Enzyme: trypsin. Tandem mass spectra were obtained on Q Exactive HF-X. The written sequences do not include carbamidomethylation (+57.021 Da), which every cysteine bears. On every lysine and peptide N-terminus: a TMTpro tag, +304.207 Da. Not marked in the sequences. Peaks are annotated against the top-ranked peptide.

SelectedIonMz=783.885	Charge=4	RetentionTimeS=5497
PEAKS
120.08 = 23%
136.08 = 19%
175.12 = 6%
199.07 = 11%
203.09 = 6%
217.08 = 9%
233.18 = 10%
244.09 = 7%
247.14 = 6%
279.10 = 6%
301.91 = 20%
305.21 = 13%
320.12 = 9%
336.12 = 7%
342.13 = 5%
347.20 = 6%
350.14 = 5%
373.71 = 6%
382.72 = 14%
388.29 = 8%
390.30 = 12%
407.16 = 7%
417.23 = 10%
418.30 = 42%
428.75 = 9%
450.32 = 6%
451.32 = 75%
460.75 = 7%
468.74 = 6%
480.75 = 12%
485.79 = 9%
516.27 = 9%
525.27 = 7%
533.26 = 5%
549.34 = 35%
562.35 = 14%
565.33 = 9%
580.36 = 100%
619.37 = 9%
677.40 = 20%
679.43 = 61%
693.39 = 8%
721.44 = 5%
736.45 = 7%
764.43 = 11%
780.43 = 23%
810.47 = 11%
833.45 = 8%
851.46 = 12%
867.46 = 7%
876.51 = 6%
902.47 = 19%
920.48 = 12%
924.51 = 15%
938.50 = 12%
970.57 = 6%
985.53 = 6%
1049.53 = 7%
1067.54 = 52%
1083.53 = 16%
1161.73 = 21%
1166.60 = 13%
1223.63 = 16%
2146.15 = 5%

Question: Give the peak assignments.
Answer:
* 580.36 = y2
* 451.32 = y1
* 679.43 = y3
* 1067.54 = b7
* 418.30 = b1
* 549.34 = b2
* 120.08 = Imm-F
* 677.40 = b3
* 136.08 = Imm-Y
* 1223.63 = b9
* 924.51 = y5
* 562.35 = y2-H2O
* 305.21 = whole tag
* 1166.60 = b8
* 938.50 = b6
* 390.30 = a1
* 920.48 = b6-H2O
* 851.46 = b5
* 199.07 = internal-SE-H2O
* 810.47 = y4
* 764.43 = b4
* 217.08 = internal-SE
* 320.12 = internal-GDF
* 833.45 = b5-H2O
* 1049.53 = b7-H2O
* 336.12 = internal-GYD
* 244.09 = internal-AGD
* 407.16 = internal-GYDA
* 279.10 = internal-YD
* 247.14 = internal-FV
* 350.14 = internal-YDA

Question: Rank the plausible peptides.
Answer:
#1 IMQSSSEVGYDAM[Oxidation]AGDFVNMVEK	99%

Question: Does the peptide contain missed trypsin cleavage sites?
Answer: The peptide contains none.

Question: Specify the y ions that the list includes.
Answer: y1, y2, y3, y4 and y5.

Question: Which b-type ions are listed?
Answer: b1, b2, b3, b4, b5, b6, b7, b8 and b9.